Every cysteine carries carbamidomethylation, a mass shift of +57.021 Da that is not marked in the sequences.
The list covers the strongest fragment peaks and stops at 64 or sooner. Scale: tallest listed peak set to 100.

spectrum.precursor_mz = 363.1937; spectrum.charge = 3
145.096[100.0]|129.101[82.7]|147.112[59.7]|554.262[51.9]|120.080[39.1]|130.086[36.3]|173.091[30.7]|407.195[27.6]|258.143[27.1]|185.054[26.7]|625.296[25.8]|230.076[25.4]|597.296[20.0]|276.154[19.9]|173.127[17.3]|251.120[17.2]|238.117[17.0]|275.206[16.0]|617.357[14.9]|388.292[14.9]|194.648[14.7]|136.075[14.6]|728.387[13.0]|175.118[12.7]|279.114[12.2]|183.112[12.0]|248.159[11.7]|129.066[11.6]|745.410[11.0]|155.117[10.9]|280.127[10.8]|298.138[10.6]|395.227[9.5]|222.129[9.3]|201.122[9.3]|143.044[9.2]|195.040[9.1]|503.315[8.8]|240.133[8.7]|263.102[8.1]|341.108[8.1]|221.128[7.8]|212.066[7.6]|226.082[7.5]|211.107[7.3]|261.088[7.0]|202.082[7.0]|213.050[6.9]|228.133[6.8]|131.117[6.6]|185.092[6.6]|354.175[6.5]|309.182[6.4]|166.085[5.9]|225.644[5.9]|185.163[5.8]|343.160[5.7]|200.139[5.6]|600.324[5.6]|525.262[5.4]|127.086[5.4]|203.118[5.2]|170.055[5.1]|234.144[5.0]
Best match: DNIQNDLKK
Posterior probability: 99%
PTMs: none; Calculated mass: 1086.5669 Da; Share of listed intensity explained: 32%; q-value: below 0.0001; Measured neutral mass: 1086.559 Da; Order not fixed by the main ion series: D1-N2
Peak annotations:
y(1)-H2O	129.101
y(1)-NH3	130.086
y(1)	147.112
y(3)²⁺	194.648
a(2)	202.082
b(2)-H2O	212.066
b(2)-NH3	213.050
b(2)	230.076
y(2)	275.206
y(5)²⁺	309.182
b(3)	343.160
y(3)	388.292
y(4)	503.315
y(5)	617.357
y(6)-NH3	728.387
y(6)	745.410

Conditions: The digestion used trypsin. Instrument: Orbitrap Exploris 480; fragmentation: HCD.